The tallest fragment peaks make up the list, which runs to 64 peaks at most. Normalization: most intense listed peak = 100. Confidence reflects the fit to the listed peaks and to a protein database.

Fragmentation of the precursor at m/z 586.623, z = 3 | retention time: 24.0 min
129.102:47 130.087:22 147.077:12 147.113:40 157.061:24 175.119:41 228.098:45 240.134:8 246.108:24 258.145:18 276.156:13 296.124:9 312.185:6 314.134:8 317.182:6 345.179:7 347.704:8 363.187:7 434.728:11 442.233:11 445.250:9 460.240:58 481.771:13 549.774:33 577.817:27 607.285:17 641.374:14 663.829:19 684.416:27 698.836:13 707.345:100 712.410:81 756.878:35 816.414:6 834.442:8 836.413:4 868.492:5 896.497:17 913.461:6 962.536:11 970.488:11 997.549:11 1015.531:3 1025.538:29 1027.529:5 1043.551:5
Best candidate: SSAVSLDTEHAGTNGRR (fairly high, 90%)
Modified residues: none
Formula: C69H116N26O28
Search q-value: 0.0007
Protein: Zinc finger protein 217 (Zfp217, Q3U0X6)
What each peak is: 147.077 is a2 | 157.061 is b2-H2O | 175.119 is y1 | 228.098 is b3-H2O | 240.134 is internal SAV-H2O | 246.108 is b3 | 258.145 is internal SAV | 317.182 is a4 | 345.179 is b4 | 434.728 is y8 2+ | 549.774 is y10 2+ | 607.285 is y11 2+ | 663.829 is y12 2+ | 698.836 is y13-NH3 2+ | 707.345 is y13 2+ | 756.878 is y14 2+

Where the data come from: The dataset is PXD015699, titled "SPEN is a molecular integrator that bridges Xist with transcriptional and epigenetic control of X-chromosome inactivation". This one is from Mus musculus. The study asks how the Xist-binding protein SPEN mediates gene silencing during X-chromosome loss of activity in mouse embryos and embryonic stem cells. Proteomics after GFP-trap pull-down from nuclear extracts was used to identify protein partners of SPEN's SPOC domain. Conditions of this sample: material: nuclear extract; extract: GFP-trap immunoprecipitate. Digest: trypsin. Recorded with HCD fragmentation (instrument: Q Exactive HF-X).